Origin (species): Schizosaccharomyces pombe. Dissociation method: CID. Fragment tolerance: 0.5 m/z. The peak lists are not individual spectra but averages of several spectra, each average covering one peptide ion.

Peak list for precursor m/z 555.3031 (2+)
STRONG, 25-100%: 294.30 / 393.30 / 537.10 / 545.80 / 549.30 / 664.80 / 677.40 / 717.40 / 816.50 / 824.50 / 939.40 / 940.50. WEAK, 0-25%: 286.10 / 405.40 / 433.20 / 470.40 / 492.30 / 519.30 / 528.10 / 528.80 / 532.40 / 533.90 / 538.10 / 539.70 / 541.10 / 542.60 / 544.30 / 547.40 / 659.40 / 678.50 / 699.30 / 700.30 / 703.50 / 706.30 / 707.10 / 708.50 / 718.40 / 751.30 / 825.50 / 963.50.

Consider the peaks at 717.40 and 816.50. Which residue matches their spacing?
Observed difference: 99.10. Matching residue: valine (V). Residue mass: 99.07.

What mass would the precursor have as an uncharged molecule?
It comes to 1108.592 Da, via (m/z − 1.00728) × 2.

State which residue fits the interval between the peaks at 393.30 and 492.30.
The peaks are 99.00 apart, matching valine (V) with residue mass 99.07.

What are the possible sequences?
1. GLDFQGVVFK	confident

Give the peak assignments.
y8	939.40
prec-H2O^2+	545.80
y3	393.30
y6	677.40
y7	824.50
b7	717.40
b8	816.50
y2	294.30
y8 M+1	940.50
y5	549.30
b9	963.50
y8^2+	470.40
b3	286.10
b4	433.20
y6 M+1	678.50
b7-NH3	700.30
b7-H2O	699.30
y4	492.30
y7 M+1	825.50
b5-NH3	544.30
b7 M+1	718.40

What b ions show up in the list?
b3, b4, b7, b8 and b9.

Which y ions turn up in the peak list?
y2, y3, y4, y5, y6, y7 and y8.

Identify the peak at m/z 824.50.
m/z 824.50 is labelled y7, which refers to the last 7 residues (FQGVVFK), charge 1+.